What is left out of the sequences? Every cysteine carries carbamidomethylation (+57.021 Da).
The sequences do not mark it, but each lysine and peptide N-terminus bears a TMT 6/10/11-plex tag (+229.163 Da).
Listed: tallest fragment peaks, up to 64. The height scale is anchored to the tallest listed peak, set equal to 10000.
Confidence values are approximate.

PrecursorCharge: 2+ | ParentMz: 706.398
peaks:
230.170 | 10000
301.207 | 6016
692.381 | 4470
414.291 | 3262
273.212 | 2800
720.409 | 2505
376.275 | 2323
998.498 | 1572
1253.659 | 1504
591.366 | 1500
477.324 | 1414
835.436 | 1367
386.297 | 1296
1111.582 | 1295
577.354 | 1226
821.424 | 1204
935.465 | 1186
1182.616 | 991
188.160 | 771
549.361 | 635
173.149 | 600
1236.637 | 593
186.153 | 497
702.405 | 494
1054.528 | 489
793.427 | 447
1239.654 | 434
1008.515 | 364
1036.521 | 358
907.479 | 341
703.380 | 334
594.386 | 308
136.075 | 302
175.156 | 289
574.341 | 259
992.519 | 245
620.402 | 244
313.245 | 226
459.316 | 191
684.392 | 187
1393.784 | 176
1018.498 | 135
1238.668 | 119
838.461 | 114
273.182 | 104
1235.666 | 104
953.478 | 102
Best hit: ALYDENTK - 99%
Modified residues: only the fixed ones; Formula: C57[13C]8H104N12[15N]2O20; Calculated mass: 1410.7760 Da; Matched intensity: 85%; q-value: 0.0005; Protein match: Tyrosine-protein kinase JAK1 (JAK1, P23458); Residues: 79-86; Observed mass: 1410.781 Da; Residues the ladder does not order: none
Explained peaks: 136.08 = immonium Y, 230.17 = intact tag, 273.21 = a1, 301.21 = b1, 376.28 = y1, 386.30 = a2, 414.29 = b2, 459.32 = y2-H2O, 477.32 = y2, 549.36 = a3, 574.34 = y3-NH3, 577.35 = b3, 591.37 = y3, 692.38 = b4, 702.41 = y4-H2O, 703.38 = y4-NH3, 720.41 = y4, 793.43 = a5, 821.42 = b5, 835.44 = y5, 935.47 = b6, 998.50 = y6, 1008.52 = a7, 1018.50 = b7-H2O, 1036.52 = b7, 1111.58 = y7

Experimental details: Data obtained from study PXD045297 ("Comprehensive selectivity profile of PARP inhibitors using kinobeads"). This one is from Homo sapiens. Kinobeads competition pull-down with PARP inhibitors (olaparib, talazoparib, niraparib) in a lysate mix of human cell lines and placenta, in a 9-point dose-response with TMT quantification. The aim is to find kinase off-targets of each inhibitor. Lysate mix (HEK293, K-562, placenta, HepG2) incubated with kinobeads and inhibitor dose series (30 uM start, 5-fold dilution); TMT labelled, no offline fractionation, Orbitrap LC-MS/MS. Sample conditions: material: lysate mix of HEK293, K-562, HepG2 cells and placenta; method: kinobeads pull-down, TMT labelled. The digest was prepared with trypsin.